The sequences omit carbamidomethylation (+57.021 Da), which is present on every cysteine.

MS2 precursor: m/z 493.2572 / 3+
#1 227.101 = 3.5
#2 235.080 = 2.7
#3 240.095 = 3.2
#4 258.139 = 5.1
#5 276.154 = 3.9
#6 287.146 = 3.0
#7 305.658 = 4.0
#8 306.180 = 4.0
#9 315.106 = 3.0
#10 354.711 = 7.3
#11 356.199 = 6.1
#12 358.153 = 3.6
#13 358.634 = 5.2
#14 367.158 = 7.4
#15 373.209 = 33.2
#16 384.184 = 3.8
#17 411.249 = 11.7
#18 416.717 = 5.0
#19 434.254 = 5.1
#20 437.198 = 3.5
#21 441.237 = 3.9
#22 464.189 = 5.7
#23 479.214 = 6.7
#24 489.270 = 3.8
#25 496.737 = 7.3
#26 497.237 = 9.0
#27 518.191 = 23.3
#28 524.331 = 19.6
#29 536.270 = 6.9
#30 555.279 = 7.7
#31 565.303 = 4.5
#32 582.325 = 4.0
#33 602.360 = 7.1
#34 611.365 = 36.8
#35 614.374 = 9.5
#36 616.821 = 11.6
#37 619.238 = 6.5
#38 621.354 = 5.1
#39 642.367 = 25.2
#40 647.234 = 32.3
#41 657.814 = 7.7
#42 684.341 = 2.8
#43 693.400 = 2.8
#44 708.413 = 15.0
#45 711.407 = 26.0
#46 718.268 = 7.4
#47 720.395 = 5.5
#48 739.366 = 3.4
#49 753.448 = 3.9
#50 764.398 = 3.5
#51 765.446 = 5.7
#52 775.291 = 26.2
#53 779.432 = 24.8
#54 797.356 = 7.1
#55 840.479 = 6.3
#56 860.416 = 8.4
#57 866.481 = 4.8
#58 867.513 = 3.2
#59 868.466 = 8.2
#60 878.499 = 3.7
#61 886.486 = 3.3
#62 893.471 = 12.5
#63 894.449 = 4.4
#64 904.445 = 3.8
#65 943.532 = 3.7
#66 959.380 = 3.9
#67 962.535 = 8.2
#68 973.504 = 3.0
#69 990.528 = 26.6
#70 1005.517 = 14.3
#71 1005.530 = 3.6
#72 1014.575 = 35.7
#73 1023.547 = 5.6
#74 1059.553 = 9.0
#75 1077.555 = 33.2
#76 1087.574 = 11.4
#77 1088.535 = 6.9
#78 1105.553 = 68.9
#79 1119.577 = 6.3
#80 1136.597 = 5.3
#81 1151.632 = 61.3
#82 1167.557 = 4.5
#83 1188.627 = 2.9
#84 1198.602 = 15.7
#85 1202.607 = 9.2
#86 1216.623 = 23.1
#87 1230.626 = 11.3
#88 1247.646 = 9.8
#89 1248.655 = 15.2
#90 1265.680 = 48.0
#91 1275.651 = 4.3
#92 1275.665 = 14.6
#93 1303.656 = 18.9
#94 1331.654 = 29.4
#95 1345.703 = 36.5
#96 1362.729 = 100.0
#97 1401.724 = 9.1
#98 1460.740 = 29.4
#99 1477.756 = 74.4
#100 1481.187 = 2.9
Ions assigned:
- y2, 276.15
- y3, 373.21
- y7, 711.41
- y7²⁺, 356.20
- y8, 867.51
- y8²⁺, 434.25
- y9, 1014.58
- y10, 1151.63
- y11, 1265.68
- y12, 1362.73
- b4, 464.19
- b6²⁺, 384.18
- b9²⁺, 496.74
- b10, 1105.55
- b11, 1202.61
- b12, 1331.65
- y7-H2O, 693.40
- y11-H2O, 1247.65
- y11-NH3, 1248.66
- y12-NH3, 1345.70
- b10-NH3, 1088.54
- b12-NH3²⁺, 657.81
- a10, 1077.56
- a12, 1303.66
- precursor, 1477.76
- internal-HFR, 441.24
- internal-NHFR, 555.28
- internal-PAGLPE, 565.30
- b9²⁺ M+1, 497.24
Candidate peptides:
  DPNHFRPAGLPEK, 99%
PTMs: none
Calculated mass: 1476.7474 Da
Cleavages seen: 10 of 12
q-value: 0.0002
Observed mass: 1476.750 Da
Residues the ladder does not order: P7-G9

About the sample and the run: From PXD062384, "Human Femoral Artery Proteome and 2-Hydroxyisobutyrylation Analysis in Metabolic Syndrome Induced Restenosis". Origin (species): Homo sapiens. Proteolysis was carried out with trypsin. The measurements were made on timsTOF Pro. Multiply charged fragments may be listed at their singly charged m/z, since the data were charge-deconvoluted.